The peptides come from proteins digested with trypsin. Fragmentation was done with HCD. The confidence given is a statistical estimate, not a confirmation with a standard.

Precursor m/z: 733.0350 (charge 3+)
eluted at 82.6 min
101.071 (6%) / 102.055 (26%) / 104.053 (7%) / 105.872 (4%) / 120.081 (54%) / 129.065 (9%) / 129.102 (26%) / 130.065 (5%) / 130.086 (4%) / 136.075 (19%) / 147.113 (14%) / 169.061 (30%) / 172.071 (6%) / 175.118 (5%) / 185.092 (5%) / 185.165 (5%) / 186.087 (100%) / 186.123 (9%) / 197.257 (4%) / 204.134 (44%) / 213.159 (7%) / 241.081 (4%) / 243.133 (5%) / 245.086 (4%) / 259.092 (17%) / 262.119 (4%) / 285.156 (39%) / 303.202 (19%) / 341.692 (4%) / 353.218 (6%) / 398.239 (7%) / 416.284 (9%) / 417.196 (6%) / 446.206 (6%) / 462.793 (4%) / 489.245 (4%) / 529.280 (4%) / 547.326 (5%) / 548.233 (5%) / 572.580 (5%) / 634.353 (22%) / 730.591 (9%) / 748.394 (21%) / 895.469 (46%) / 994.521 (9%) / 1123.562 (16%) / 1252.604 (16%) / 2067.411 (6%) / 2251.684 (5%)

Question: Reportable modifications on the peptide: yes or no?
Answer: No modifications to list.

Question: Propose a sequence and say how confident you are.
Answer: GQVLMSSELEEVFNSMLVGK - high, 99%

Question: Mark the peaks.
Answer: imm. Q = 101.07, imm. E = 102.06, imm. M = 104.05, imm. F = 120.08, y(1)-H2O = 129.10, y(1)-NH3 = 130.09, y(1) = 147.11, b(2)-NH3 = 169.06, internal-VL-CO = 185.17, b(2) = 186.09, y(2)-H2O = 186.12, y(2) = 204.13, internal-VL = 213.16, internal-EE-H2O = 241.08, internal-EL = 243.13, internal-EE = 259.09, internal-FN = 262.12, b(3) = 285.16, y(3) = 303.20, b(4) = 398.24, y(4) = 416.28, internal-SSEL = 417.20, internal-NSML = 446.21, b(5) = 529.28, y(5) = 547.33, y(6) = 634.35, y(7) = 748.39, y(8) = 895.47, y(10) = 1123.56, y(11) = 1252.60